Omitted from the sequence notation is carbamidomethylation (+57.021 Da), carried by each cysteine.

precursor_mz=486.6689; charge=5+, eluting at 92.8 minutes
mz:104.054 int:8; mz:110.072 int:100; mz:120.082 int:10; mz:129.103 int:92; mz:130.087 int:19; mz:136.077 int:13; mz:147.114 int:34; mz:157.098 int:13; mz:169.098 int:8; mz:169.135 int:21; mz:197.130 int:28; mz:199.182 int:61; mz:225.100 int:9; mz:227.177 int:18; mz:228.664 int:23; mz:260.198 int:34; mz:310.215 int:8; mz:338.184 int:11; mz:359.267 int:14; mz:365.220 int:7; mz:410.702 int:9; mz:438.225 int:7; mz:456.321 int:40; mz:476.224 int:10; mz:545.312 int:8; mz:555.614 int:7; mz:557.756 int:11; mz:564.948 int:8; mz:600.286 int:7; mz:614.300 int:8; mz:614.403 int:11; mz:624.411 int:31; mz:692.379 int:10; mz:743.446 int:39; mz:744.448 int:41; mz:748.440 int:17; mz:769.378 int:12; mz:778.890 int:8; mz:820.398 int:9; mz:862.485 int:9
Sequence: GVGPEKDHMYLQLSHIPAPVLK [firm]
PTMs: none
Formula: C111H177N29O30S
Monoisotopic mass: 2428.2937 Da
Error: +5.9 ppm
Intensity explained: 70%
Cleavages seen: 11 of 21
Residues the ladder does not order: G1-V2, G3-H8, Q12-H15, P17-A18
Explained peaks:
mz:104.054 int:8 = immonium M; mz:110.072 int:100 = immonium H; mz:120.082 int:10 = ?; mz:129.103 int:92 = a2; mz:130.087 int:19 = y1-NH3; mz:136.077 int:13 = immonium Y; mz:147.114 int:34 = y1; mz:157.098 int:13 = b2; mz:169.098 int:8 = internal PA; mz:169.135 int:21 = internal PV-CO; mz:197.130 int:28 = internal PV; mz:199.182 int:61 = ?; mz:225.100 int:9 = internal SH; mz:227.177 int:18 = ?; mz:228.664 int:23 = y4²⁺; mz:260.198 int:34 = y2; mz:310.215 int:8 = internal PVL; mz:338.184 int:11 = internal LSH; mz:359.267 int:14 = y3; mz:365.220 int:7 = internal PAPV; mz:410.702 int:9 = b8²⁺; mz:438.225 int:7 = ?; mz:456.321 int:40 = y4; mz:476.224 int:10 = b9²⁺; mz:545.312 int:8 = ?; mz:555.614 int:7 = ?; mz:557.756 int:11 = b10²⁺; mz:564.948 int:8 = b15³⁺; mz:600.286 int:7 = ?; mz:614.300 int:8 = b11²⁺; mz:614.403 int:11 = ?; mz:624.411 int:31 = y6; mz:692.379 int:10 = ?; mz:743.446 int:39 = ?; mz:744.448 int:41 = ?; mz:748.440 int:17 = ?; mz:769.378 int:12 = b14-H2O²⁺; mz:778.890 int:8 = ?; mz:820.398 int:9 = b8; mz:862.485 int:9 = ?

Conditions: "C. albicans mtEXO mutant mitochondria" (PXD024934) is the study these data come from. Species of origin: Candida albicans. Sample details: material: isolated mitochondria; extract: FASP trypsin digest. Digestion enzyme: trypsin. Setup: LTQ Orbitrap Elite, HCD.